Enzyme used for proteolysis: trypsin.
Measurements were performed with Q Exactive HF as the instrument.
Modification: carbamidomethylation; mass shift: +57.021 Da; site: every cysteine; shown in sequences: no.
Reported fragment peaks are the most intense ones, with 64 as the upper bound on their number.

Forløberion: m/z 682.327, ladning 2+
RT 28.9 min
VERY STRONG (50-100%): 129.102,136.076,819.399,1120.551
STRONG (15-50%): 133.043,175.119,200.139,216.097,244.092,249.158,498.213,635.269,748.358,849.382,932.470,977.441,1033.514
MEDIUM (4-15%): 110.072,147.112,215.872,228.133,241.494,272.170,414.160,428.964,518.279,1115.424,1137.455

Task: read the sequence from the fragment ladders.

For precursor m/z 682.327 and charge 2+: neutral mass 1362.639 Da.

y series from the C-terminal end, starting value H2O + H+ (19.018):
y1 175.119: +156.101 = R
y3 498.213: +323.094 = a gap that may be C(+57.02) + Y (this step gives no order)
y4 635.269: +137.056 = H
y5 748.358: +113.089 = L/I
y6 819.399: +71.041 = A
y7 932.470: +113.071 = L/I
y8 1033.514: +101.044 = T
y9 1120.551: +87.037 = S
From the last y ion up to MH+: 243.10 = a gap that may be D + Q, or E + N, or G + W (this step gives no order)

From these steps alone: [243.10 Da]STLALH[323.094 Da]R. L stands for leucine or isoleucine, which have the same mass.

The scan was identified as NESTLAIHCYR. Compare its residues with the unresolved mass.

243.10 Da is NE, whose residues add up to 243.086.
323.094 Da is C[+57.0215]Y, whose residues add up to 323.094.
Calculated mass 1362.635 Da; observed 1362.639 Da.

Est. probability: 99%
Fragment annotation: 175.119 -> y_1 | 498.213 -> y_3 | 635.269 -> y_4 | 748.358 -> y_5 | 819.399 -> y_6 | 932.470 -> y_7 | 1033.514 -> y_8 | 1120.551 -> y_9 | 244.092 -> b_2 | 414.160 -> b_4-H2O | 216.097 -> a_2 | 110.072 -> imm(H) | 133.043 -> imm(C(cam)) | 136.076 -> imm(Y)